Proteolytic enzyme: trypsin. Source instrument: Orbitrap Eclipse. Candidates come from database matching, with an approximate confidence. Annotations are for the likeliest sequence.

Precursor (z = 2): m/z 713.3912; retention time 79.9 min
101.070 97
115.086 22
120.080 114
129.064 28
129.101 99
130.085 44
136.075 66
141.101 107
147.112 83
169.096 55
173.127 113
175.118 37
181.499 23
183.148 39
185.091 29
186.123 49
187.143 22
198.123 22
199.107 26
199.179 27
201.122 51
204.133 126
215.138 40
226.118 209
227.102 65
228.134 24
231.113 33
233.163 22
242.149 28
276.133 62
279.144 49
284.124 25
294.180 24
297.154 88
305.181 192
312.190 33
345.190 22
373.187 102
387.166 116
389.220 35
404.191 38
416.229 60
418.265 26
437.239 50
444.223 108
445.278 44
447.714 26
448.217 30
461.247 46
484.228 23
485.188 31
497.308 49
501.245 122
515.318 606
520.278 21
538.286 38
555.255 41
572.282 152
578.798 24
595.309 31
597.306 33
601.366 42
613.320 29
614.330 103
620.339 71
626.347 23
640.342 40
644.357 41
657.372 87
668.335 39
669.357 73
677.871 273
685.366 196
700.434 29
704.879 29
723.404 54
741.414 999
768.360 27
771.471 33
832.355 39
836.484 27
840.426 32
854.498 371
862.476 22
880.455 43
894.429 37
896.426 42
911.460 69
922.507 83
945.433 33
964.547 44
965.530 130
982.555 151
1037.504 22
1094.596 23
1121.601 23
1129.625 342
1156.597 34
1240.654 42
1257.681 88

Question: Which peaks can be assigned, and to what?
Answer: 741.41 is y7 | 515.32 is y5 | 854.50 is y8 | 1129.63 is y10 | 677.87 is y12^2 | 226.12 is internal PQ | 685.37 is b6 | 305.18 is y3 | 572.28 is b5 | 982.56 is y9 | 965.53 is y9-NH3 | 204.13 is y2 | 501.25 is internal PQFQ | 120.08 is imm. F | 444.22 is b4 | 141.10 is a2 | 614.33 is internal PQFQL | 373.19 is internal PQF | 129.10 is y1-H2O | 101.07 is imm. Q | 1257.68 is y11 | 297.15 is b3 | 657.37 is a6 | 147.11 is y1 | 669.36 is y12-NH3^2 | 620.34 is y11-H2O^2 | 911.46 is b8 | 227.10 is internal PE | 276.13 is internal QF | 416.23 is a4 | 169.10 is b2 | 723.40 is y7-H2O | 437.24 is internal LPEP | 186.12 is y2-H2O | 279.14 is b3-H2O | 497.31 is y5-H2O | 130.09 is y1-NH3 | 964.55 is y9-H2O | 1240.65 is y11-NH3 | 555.26 is b5-NH3 | 644.36 is y6 | 215.14 is internal LT | 668.34 is b6-NH3 | 538.29 is internal PEPLT | 404.19 is internal QFQ | 894.43 is b8-NH3 | 389.22 is internal FQL | 312.19 is internal PLT | 595.31 is internal PEPLTG | 704.88 is precursor-NH3^2 | 242.15 is internal QL | 836.48 is y8-H2O | 418.27 is y4 | 199.11 is internal PE-CO | 294.18 is internal PLT-H2O | 626.35 is y6-H2O | 1121.60 is b10 | 187.14 is internal LT-CO | 198.12 is internal PQ-CO

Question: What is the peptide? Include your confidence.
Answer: APQFQLPEPLTGK
Confidence in the match: 0.99
Close rivals: none

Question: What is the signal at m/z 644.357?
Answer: Assignment for m/z 644.357: y6, i.e. the last 6 residues (EPLTGK), charge 1+.